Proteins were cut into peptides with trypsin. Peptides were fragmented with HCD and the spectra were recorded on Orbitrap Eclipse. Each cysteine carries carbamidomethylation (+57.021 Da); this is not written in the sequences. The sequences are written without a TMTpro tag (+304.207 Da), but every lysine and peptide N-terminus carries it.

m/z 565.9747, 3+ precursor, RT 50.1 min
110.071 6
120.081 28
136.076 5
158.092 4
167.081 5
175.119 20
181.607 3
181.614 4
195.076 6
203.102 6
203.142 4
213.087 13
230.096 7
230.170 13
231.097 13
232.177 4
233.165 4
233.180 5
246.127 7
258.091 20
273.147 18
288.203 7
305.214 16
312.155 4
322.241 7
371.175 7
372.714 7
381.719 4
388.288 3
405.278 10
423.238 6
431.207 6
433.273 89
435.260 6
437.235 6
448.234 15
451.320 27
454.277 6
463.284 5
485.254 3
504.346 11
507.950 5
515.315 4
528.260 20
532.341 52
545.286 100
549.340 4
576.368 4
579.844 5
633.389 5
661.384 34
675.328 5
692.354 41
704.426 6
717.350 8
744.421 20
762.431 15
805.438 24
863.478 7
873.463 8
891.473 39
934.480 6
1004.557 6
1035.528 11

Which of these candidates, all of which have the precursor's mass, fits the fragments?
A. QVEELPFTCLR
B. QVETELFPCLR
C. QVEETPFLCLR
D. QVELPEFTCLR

B. Matches among the b and y ions: 7 for A, 15 for B, 9 for C and 7 for D.

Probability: 99%
Annotation: {"Imm-F": 120.081, "y1-NH3+": 158.092, "y1+": 175.119, "ET-CO internal": 203.102, "ET-H2O internal": 213.087, "PC-CO internal": 230.096, "ET internal": 231.097, "PC internal": 258.091, "y4++": 273.147, "y2+": 288.203, "whole tag": 305.214, "PCL internal": 371.175, "a1+": 405.278, "y3-NH3+": 431.207, "b1+": 433.273, "y3+": 448.234, "a2+": 504.346, "b2-NH3+": 515.315, "y4-NH3+": 528.260, "b2+": 532.341, "y4+": 545.286, "a3+": 633.389, "b3+": 661.384, "y5-NH3+": 675.328, "y5+": 692.354, "b4-H2O+": 744.421, "b4+": 762.431, "y6+": 805.438, "a5+": 863.478, "b5-H2O+": 873.463, "b5+": 891.473, "y7+": 934.480, "b6+": 1004.557, "y8+": 1035.528}